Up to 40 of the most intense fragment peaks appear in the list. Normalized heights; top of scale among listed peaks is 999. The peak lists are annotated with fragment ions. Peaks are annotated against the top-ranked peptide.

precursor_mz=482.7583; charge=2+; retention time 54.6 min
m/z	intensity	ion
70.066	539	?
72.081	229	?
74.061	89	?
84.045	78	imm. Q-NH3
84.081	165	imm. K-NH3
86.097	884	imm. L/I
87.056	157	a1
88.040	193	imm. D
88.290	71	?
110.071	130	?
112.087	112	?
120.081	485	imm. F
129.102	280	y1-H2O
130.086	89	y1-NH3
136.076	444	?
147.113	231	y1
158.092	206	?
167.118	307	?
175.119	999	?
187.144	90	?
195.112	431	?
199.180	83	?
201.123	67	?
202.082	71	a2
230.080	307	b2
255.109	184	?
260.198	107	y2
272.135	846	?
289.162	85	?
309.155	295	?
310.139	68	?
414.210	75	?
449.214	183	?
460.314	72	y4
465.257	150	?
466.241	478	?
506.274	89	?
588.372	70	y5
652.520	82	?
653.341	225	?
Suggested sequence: NDFQSLLK
ID confidence: 99%
Chemical formula: C43H69N11O14; Mass error: -0.5 ppm; Intensity explained: 33%; Bonds covered: 5 of 7; From protein: Transcription regulator protein BACH1 (BACH1, O14867); Species: Homo sapiens; Neutral mass: 963.502 Da; Order taken from the database: N1-D2, S5-L6

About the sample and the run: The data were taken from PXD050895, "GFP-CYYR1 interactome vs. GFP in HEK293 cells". The sample originates from Homo sapiens. Conditions of this sample: strain: HEK293; material: cell lysate; extract: GFP-Trap affinity pull-down. Proteins were cut into peptides with trypsin. Fragmentation: HCD; instrument: Q Exactive HF-X.